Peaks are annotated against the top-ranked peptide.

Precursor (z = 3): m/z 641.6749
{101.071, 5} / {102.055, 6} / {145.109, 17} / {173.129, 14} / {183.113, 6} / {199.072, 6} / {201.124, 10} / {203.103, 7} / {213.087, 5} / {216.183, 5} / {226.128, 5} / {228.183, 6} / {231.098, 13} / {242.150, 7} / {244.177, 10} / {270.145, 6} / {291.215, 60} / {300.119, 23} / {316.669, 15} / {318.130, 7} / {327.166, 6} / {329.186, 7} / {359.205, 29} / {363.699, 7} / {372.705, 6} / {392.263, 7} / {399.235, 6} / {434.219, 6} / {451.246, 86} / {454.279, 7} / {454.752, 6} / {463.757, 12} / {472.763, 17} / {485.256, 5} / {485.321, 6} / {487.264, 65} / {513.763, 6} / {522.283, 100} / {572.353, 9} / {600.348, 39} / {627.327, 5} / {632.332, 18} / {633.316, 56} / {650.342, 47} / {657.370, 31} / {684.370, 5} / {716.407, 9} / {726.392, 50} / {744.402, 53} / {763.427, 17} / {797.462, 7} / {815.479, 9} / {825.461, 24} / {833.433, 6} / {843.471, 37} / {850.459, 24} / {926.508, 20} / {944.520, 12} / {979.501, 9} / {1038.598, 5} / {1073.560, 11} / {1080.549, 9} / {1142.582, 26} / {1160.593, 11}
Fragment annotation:
* 291.215 = y(1)
* 451.246 = y(2)
* 226.128 = y(2) 2+
* 522.283 = y(3)
* 650.342 = y(4)
* 763.427 = y(5)
* 850.459 = y(6)
* 979.501 = y(7)
* 1080.549 = y(8)
* 244.177 = b(1)
* 359.205 = b(2)
* 487.264 = b(3)
* 600.348 = b(4)
* 657.370 = b(5)
* 744.402 = b(6)
* 843.471 = b(7)
* 944.520 = b(8)
* 1073.560 = b(9)
* 1160.593 = b(10)
* 434.219 = y(2)-NH3
* 632.332 = y(4)-H2O
* 633.316 = y(4)-NH3
* 833.433 = y(6)-NH3
* 726.392 = b(6)-H2O
* 825.461 = b(7)-H2O
* 926.508 = b(8)-H2O
* 1142.582 = b(10)-H2O
* 216.183 = a(1)
* 572.353 = a(4)
* 716.407 = a(6)
* 815.479 = a(7)
* 173.129 = int(VT-CO)
* 183.113 = int(VT-H2O)
* 201.124 = int(VT)
* 203.103 = int(TE-CO)
* 213.087 = int(TE-H2O)
* 231.098 = int(TE)
* 242.150 = int(QI)
* 300.119 = int(TES-H2O)
* 318.130 = int(TES)
* 101.071 = imm Q
* 102.055 = imm E
* 145.109 = intact tag
Top hit: [iTRAQ4plex]-VN[Deamidated]QIGSVTESLQAC[Carbamidomethyl]K[iTRAQ4plex]
Estimated confidence: possible, 50%
Alternatives: [iTRAQ4plex]-VN[Deamidated]QIGSVTESIQAC[Carbamidomethyl]K[iTRAQ4plex] (possible, 50%)

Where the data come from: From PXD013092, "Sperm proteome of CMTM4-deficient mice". Sample from Mus musculus. The sample: material: sperm; itraq mix: Cmtm4 knockout and wild type. Proteins were digested with trypsin. Spectra from Q Exactive.